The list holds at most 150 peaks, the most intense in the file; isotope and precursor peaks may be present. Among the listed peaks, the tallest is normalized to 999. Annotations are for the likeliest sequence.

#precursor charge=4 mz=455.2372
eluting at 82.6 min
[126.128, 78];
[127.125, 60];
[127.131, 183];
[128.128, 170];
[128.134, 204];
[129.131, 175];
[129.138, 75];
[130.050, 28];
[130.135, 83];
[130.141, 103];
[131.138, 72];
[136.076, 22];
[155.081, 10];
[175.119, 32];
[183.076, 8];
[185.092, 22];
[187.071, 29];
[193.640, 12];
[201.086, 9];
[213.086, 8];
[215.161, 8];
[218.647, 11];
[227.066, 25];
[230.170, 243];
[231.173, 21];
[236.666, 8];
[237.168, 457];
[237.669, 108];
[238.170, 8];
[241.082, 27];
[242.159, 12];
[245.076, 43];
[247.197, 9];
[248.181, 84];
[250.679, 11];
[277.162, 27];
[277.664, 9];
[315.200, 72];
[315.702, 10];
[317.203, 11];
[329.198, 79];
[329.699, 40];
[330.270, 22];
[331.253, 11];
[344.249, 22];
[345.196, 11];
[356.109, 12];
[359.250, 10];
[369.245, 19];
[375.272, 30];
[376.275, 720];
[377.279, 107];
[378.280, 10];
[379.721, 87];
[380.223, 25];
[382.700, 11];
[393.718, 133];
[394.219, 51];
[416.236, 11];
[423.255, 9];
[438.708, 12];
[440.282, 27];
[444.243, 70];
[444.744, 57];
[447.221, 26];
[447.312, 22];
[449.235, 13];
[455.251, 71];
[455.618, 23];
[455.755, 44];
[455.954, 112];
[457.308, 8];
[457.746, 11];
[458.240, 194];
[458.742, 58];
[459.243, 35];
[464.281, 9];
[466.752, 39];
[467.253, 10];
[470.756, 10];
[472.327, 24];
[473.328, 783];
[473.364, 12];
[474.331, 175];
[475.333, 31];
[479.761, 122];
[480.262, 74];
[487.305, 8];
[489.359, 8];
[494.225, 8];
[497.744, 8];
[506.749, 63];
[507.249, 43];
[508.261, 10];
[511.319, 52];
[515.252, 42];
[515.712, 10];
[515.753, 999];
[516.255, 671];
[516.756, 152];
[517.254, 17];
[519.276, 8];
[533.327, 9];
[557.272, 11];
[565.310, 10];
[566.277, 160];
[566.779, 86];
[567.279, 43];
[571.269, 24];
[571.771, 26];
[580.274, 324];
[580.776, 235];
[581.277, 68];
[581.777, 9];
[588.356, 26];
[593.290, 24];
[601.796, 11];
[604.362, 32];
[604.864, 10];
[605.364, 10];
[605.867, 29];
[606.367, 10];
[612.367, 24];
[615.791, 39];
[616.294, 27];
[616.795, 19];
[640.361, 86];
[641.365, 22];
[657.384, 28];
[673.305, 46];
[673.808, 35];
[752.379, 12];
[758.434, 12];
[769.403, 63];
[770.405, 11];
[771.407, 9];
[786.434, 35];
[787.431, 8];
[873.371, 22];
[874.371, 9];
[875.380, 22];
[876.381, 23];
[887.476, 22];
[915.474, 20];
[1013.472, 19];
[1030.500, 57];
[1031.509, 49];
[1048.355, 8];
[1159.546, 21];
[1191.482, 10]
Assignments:
376.275	y1+ +K(+229.16)
473.328	y2+ +P
237.168	y2++
588.356	y3+ +D
193.640	b1++ +(+229.16)-R
457.308	b2+ +A
657.384	b4+ +AE
329.198	b4++
786.434	b5+ +E
393.718	b5++
915.474	b6+ +E
458.240	b6++
1030.500	b7+ +D
515.753	b7++
1159.546	b8+ +E
580.274	b8++
615.791	b9++ +A
673.305	b10++ +D
359.250	y1-NH3+
440.282	b2-NH3+
511.319	b3-NH3+
640.361	b4-NH3+
769.403	b5-NH3+
449.235	b6-H2O++
1013.472	b7-NH3+
506.749	b7-H2O++
571.269	b8-H2O++
758.434	a5+
887.476	a6+
183.076	int. AE-H2O
185.092	int. DP-CO
187.071	int. AD
201.086	int. AE
213.086	int. DP
227.066	int. ED-H2O
245.076	int. ED
230.170	tag ion
126.128	reporter
127.125	reporter
127.131	reporter
128.128	reporter
128.134	reporter
129.131	reporter
129.138	reporter
130.135	reporter
130.141	reporter
131.138	reporter
231.173	tag ion isotope
237.669	y2++ isotope
238.170	y2++ 2nd isotope
329.699	b4++ isotope
377.279	y1+ isotope
378.280	y1+ 2nd isotope
394.219	b5++ isotope
458.742	b6++ isotope
459.243	b6++ 2nd isotope
474.331	y2+ isotope
475.333	y2+ 2nd isotope
507.249	b7-H2O++ isotope
516.255	b7++ isotope
516.756	b7++ 2nd isotope
517.254	b7++ 3rd isotope
571.771	b8-H2O++ isotope
580.776	b8++ isotope
581.277	b8++ 2nd isotope
581.777	b8++ 3rd isotope
616.294	b9++ isotope
616.795	b9++ 2nd isotope
641.365	b4-NH3+ isotope
673.808	b10++ isotope
770.405	b5-NH3+ isotope
771.407	b5-NH3+ 2nd isotope
787.431	b5+ isotope
1031.509	b7+ isotope
Plausible peptides:
1. (+229.16)-RAAEEEDEADPK(+229.16)	99%
Chemical formula: C70[13C]8H126N18[15N]2O29
Calculated monoisotopic mass: 1816.9209 Da
Error: -0.6 ppm
Explained intensity: 79%
Bonds covered: 10 of 11
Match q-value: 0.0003
Protein's organism: Homo sapiens
Residues the ladder does not order: A3-E4

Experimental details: Taxon: Homo sapiens. Experimental condition: material: lung tissue; clinical group: never-smoker lung adenocarcinoma without EGFR or ALK alteration; extract: tryptic peptides, high-pH reversed-phase fraction, global proteome; fraction: 22. Protease used: trypsin. For these measurements the instrument was Q Exactive and fragmentation was done by HCD.